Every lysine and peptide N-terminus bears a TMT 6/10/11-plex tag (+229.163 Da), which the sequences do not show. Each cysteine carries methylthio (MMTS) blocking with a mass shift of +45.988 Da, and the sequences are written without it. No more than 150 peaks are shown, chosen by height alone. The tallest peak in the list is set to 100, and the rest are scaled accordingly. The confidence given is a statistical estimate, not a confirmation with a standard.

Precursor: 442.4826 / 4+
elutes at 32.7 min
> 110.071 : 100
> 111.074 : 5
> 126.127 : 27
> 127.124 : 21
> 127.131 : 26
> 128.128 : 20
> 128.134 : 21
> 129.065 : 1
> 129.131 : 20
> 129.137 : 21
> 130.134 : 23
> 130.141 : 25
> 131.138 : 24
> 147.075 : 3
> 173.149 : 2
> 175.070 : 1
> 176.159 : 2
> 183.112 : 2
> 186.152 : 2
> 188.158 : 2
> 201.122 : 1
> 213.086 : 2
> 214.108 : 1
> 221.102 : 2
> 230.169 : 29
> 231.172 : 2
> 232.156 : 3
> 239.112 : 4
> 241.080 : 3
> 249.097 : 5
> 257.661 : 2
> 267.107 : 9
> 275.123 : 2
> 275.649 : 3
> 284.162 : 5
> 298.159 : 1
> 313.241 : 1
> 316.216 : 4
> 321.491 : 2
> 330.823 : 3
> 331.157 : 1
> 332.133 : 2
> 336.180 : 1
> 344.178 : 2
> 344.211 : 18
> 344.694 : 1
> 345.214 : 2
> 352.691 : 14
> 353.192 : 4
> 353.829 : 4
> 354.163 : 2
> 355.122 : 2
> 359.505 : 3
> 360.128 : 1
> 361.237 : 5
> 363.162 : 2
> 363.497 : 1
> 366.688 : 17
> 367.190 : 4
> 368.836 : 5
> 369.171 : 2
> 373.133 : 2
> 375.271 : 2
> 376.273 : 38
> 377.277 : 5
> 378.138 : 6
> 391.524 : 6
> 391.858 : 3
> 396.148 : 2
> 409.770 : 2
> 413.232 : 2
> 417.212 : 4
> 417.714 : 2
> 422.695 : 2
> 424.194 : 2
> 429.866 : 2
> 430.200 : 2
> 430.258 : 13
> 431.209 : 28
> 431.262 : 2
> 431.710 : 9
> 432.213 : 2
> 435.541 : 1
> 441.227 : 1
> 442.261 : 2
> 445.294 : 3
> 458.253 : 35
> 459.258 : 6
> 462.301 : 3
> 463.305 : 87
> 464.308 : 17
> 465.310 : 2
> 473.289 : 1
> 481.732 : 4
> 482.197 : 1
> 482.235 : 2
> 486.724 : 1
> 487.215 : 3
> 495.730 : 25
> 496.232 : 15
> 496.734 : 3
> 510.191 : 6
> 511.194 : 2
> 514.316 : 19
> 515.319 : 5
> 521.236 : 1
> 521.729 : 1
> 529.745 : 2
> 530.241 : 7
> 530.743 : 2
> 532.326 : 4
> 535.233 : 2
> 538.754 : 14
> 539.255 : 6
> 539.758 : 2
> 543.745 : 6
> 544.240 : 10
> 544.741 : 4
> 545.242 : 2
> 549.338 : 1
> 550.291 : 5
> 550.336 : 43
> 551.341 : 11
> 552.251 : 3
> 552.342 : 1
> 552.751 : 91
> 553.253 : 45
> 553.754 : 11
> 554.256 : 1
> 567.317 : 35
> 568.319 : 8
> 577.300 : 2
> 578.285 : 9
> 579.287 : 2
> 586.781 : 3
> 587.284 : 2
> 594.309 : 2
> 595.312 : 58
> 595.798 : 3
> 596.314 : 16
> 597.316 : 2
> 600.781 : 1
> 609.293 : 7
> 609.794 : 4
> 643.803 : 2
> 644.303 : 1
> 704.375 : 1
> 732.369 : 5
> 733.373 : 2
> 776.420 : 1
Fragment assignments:
  376.273 y(1) +K
  463.305 y(2) +S
  232.156 y(2)^2
  550.336 y(3) +S
  344.211 b(1) +N
  458.253 b(2) +N
  595.312 b(3) +H
  298.159 b(3)^2
  732.369 b(4) +H
  366.688 b(4)^2
  431.209 b(5)^2 +E
  495.730 b(6)^2 +E
  330.823 b(6)^3
  552.751 b(7)^2 +N
  368.836 b(7)^3
  609.293 b(8)^2 +I
  435.541 b(9)^3 +S
  445.294 y(2)-18
  532.326 y(3)-18
  577.300 b(3)-18
  578.285 b(3)-17
  422.695 b(5)-17^2
  486.724 b(6)-18^2
  487.215 b(6)-17^2
  543.745 b(7)-18^2
  544.240 b(7)-17^2
  600.781 b(8)-17^2
  643.803 b(9)-18^2
  316.216 a(1)
  430.258 a(2)
  567.317 a(3)
  704.375 a(4)
  147.075 internal SS-28
  175.070 internal SS
  183.112 internal IS-18
  201.122 internal IS
  239.112 internal HE-28
  249.097 internal HE-18
  267.107 internal HE
  275.123 internal HH
  355.122 internal EEN-18
  373.133 internal EEN
  378.138 internal HEE-18
  396.148 internal HEE
  510.191 internal HEEN
  110.071 imm. H
  230.169 cleaved tag
  126.127 reporter ion
  127.124 reporter ion
  127.131 reporter ion
  128.128 reporter ion
  128.134 reporter ion
  129.131 reporter ion
  129.137 reporter ion
  130.134 reporter ion
  130.141 reporter ion
  131.138 reporter ion
  111.074 imm. H isotope
  231.172 cleaved tag isotope
  331.157 b(6)^3 isotope
  345.214 b(1) isotope
  367.190 b(4)^2 isotope
  369.171 b(7)^3 isotope
  377.277 y(1) isotope
  431.262 a(2) isotope
  431.710 b(5)^2 isotope
  432.213 b(5)^2 2nd isotope
  459.258 b(2) isotope
  464.308 y(2) isotope
  465.310 y(2) 2nd isotope
  496.232 b(6)^2 isotope
  496.734 b(6)^2 2nd isotope
  511.194 internal HEEN isotope
  544.741 b(7)-17^2 isotope
  545.242 b(7)-17^2 2nd isotope
  551.341 y(3) isotope
  552.342 y(3) 2nd isotope
  553.253 b(7)^2 isotope
  553.754 b(7)^2 2nd isotope
  554.256 b(7)^2 3rd isotope
  568.319 a(3) isotope
  579.287 b(3)-17 isotope
  596.314 b(3) isotope
  597.316 b(3) 2nd isotope
  609.794 b(8)^2 isotope
  644.303 b(9)-18^2 isotope
  733.373 b(4) isotope
Putative peptide: NNHHEENISSK
Conf.: near certain, 99%
PTMs: only the fixed ones
Error: -5.7 ppm
Share of listed intensity explained: 85%
Measured neutral mass: 1765.901 Da
Order not fixed by the main ion series: none

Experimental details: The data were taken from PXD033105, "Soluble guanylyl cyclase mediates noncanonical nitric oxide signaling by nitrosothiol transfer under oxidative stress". The study's record names Mus musculus and Rattus norvegicus. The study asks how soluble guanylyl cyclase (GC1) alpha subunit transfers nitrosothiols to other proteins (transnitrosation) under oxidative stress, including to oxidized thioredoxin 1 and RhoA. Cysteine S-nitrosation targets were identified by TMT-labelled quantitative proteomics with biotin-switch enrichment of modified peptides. Proteins digested with trypsin, TMT 10-plex labelled, pooled, high-pH RP fractionated; biotinylated (formerly S-nitrosated) peptides enriched by avidin affinity; nano-LC C18 on Orbitrap, data-dependent CID MS/MS. Proteolysis: trypsin. Recorded on Q Exactive HF.